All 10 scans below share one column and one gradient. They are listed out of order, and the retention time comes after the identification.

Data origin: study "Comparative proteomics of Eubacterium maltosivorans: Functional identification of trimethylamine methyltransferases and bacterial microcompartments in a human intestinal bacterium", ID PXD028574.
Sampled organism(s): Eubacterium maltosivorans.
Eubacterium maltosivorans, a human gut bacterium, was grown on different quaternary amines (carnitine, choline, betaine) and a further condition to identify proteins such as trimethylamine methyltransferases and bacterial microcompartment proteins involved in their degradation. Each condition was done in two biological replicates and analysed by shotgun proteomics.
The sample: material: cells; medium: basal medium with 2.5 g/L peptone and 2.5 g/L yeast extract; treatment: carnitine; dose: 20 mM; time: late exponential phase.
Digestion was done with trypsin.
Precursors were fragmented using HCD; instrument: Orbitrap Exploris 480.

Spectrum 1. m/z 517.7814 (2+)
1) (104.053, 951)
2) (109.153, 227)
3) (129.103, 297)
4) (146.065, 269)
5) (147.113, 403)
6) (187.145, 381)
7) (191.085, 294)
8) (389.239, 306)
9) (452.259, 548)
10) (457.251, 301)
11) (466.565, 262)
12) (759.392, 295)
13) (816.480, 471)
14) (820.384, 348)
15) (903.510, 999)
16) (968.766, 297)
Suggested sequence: MSADKIIEK
Reliability: 99%
Close rivals: nothing close
Peak annotations:
mz,ion
147.11,y1
389.24,y3
816.48,y7
903.51,y8
452.26,y8++
129.10,y1-H2O
191.09,a2
104.05,immonium M
RT: 12.4 min

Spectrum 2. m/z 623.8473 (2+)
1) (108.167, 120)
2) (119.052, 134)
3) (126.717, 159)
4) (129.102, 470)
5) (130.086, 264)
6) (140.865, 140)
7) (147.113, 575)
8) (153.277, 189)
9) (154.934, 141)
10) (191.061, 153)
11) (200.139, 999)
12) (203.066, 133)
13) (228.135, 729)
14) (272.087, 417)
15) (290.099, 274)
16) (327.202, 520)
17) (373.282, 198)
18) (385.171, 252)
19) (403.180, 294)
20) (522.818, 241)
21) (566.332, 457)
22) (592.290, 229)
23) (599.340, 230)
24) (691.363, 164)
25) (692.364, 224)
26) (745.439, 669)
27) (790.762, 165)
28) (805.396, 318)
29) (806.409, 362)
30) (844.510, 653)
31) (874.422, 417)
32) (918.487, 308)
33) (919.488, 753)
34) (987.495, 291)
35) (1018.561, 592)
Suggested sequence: DSSLVKEDLLK
Reliability: 99%
Close rivals: nothing close
Peak annotations:
mz,ion
147.11,y1
373.28,y3
745.44,y6
844.51,y7
522.82,y9++
566.33,y10++
203.07,b2
290.10,b3
403.18,b4
874.42,b8
987.50,b9
129.10,y1-H2O
130.09,y1-NH3
599.34,y5-H2O
272.09,b3-H2O
385.17,b4-H2O
Further peaks fit a co-eluting peptide: NLVLNVGDSSVK (2+), giving b2 228.14, b3 327.20, y6 592.29, y7 691.36, y9 918.49
RT: 22.9 min

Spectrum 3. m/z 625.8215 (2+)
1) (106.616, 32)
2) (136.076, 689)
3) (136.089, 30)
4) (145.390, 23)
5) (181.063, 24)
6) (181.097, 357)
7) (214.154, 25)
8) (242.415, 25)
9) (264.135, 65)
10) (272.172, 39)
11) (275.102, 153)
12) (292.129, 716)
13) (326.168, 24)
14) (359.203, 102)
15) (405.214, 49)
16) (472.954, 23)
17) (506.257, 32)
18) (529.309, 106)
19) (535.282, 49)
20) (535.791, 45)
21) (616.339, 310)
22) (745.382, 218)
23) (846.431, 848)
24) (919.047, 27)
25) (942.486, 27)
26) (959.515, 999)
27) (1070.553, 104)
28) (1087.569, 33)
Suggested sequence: YQITESGISPR
Reliability: 99%
Close rivals: nothing close
Peak annotations:
mz,ion
272.17,y2
359.20,y3
529.31,y5
616.34,y6
745.38,y7
846.43,y8
959.52,y9
1087.57,y10
292.13,b2
405.21,b3
506.26,b4
942.49,y9-NH3
1070.55,y10-NH3
535.28,y10-H2O++
275.10,b2-NH3
264.14,a2
136.08,immonium Y
RT: 19.3 min

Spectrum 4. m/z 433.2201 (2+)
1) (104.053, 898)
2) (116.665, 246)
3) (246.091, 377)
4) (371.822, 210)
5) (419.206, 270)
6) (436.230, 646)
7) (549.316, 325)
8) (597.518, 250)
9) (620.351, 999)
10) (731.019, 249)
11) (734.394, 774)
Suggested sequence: MNAIFNR
Reliability: 99%
Close rivals: nothing close
Peak annotations:
mz,ion
436.23,y3
549.32,y4
620.35,y5
734.39,y6
246.09,b2
419.21,y3-NH3
104.05,immonium M
RT: 17.9 min

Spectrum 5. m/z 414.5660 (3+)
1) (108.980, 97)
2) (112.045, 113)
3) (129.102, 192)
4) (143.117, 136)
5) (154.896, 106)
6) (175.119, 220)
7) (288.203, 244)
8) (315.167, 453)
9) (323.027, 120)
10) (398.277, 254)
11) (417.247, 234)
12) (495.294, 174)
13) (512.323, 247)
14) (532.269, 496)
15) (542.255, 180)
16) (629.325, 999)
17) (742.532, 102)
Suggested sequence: KVGINTPDELR
Reliability: 99%
Close rivals: nothing close
Peak annotations:
mz,ion
175.12,y1
288.20,y2
417.25,y3
532.27,y4
629.33,y5
315.17,y5++
398.28,b4
512.32,b5
495.29,b5-NH3
RT: 17.2 min

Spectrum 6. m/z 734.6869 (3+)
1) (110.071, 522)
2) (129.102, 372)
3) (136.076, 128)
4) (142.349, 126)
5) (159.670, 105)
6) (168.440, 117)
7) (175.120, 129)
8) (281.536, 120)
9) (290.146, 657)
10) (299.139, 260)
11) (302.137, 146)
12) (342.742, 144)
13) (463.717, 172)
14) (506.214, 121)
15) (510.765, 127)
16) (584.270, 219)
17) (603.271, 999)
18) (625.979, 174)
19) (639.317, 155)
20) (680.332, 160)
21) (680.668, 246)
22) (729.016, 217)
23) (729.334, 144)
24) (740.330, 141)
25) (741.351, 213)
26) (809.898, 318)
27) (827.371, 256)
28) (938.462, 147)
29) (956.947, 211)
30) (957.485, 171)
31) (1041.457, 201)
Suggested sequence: YYKEHVDILDVSHPTDDR
Reliability: 99%
Close rivals: nothing close
Peak annotations:
mz,ion
175.12,y1
290.15,y2
506.21,y4
603.27,y5
302.14,y5++
740.33,y6
827.37,y7
463.72,y8++
1041.46,y9
741.35,y13++
809.90,y14++
938.46,y16++
625.98,y16+++
680.33,y17+++
584.27,b4
956.95,b16++
299.14,a2
729.02,parent-NH3+++
110.07,immonium H
136.08,immonium Y
680.67,y17+++ isotope
RT: 25.7 min

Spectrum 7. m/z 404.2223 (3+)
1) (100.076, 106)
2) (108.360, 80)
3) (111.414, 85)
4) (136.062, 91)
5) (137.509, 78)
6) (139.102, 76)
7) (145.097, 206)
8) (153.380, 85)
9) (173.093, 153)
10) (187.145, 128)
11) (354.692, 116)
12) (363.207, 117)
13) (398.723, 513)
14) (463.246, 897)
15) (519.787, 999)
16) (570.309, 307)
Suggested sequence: ATLEAPERPAR
Reliability: 99%
Close rivals: nothing close
Peak annotations:
mz,ion
363.21,y6++
398.72,y7++
463.25,y8++
519.79,y9++
570.31,y10++
173.09,b2
354.69,y6-NH3++
145.10,a2
RT: 9.9 min

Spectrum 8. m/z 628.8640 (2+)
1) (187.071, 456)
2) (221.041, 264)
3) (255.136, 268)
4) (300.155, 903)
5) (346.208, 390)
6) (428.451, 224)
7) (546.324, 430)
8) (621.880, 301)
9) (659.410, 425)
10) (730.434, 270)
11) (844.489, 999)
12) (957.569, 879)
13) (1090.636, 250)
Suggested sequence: DALINALSIAQK
Reliability: 99%
Close rivals: nothing close
Peak annotations:
mz,ion
346.21,y3
546.32,y5
659.41,y6
730.43,y7
844.49,y8
957.57,y9
187.07,b2
300.16,b3
RT: 32.1 min

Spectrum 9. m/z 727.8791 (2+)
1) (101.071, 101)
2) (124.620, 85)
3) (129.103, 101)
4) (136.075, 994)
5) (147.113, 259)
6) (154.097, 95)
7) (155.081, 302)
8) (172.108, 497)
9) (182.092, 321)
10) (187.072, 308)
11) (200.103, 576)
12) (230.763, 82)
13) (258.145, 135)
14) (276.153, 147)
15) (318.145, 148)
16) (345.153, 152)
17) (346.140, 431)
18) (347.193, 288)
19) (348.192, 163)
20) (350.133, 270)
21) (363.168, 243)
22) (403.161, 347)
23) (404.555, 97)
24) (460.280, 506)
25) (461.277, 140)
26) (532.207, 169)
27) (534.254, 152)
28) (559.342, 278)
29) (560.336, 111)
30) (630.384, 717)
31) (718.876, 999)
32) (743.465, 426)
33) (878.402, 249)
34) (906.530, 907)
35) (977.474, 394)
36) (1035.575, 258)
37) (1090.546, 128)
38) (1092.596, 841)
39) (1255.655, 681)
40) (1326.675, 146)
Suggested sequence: QAYGEYLAVLAEK
Reliability: 99%
Close rivals: nothing close
Peak annotations:
mz,ion
147.11,y1
276.15,y2
347.19,y3
460.28,y4
559.34,y5
630.38,y6
743.47,y7
906.53,y8
1035.58,y9
1092.60,y10
1255.66,y11
1326.68,y12
200.10,b2
363.17,b3
129.10,y1-H2O
258.15,y2-H2O
182.09,b2-H2O
345.15,b3-H2O
346.14,b3-NH3
403.16,b4-NH3
532.21,b5-NH3
878.40,b8-H2O
977.47,b9-H2O
1090.55,b10-H2O
101.07,a1
172.11,a2
718.88,parent-H2O++
187.07,int(GE)
348.19,int(YLA)
350.13,int(YGE)
136.08,immonium Y
RT: 33.4 min

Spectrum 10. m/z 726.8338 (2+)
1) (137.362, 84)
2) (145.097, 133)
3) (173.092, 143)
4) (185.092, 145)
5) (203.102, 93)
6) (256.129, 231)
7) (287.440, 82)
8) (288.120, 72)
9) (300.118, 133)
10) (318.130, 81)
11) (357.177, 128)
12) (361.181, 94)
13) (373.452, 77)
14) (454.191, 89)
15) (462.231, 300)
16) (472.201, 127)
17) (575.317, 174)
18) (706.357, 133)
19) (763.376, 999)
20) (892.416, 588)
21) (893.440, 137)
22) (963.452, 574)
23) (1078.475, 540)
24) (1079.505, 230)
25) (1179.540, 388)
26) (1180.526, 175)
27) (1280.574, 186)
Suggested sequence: ATTTDAEGMITEGR
Reliability: 99%
Close rivals: nothing close
Peak annotations:
mz,ion
361.18,y3
462.23,y4
575.32,y5
706.36,y6
763.38,y7
892.42,y8
963.45,y9
1078.48,y10
1179.54,y11
1280.57,y12
173.09,b2
256.13,b3-H2O
357.18,b4-H2O
472.20,b5-H2O
145.10,a2
185.09,int(TT-H2O)
203.10,int(TT)
288.12,int(TDA)
300.12,int(TTD-H2O)
318.13,int(TTD)
RT: 17.3 min